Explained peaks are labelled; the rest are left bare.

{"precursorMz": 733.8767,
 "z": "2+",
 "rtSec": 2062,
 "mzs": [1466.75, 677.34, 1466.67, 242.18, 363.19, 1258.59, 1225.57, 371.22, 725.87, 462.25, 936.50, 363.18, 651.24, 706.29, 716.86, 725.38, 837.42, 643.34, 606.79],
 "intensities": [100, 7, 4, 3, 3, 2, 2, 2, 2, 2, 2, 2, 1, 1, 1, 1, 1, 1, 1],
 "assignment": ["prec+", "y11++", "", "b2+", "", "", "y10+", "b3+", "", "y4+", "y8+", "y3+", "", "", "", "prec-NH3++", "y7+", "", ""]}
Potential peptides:
- IKEC[+57.0215]VDFIVSEK: secure
Formula: C65H107N15O21S; Calculated mass: 1465.7487 Da; Precursor error: -6.7 ppm; Explained intensity: 88%; Bond coverage: 7 of 11; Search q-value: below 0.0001; Order taken from the database: D6-I8, S10-K12

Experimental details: Digestion protease: trypsin.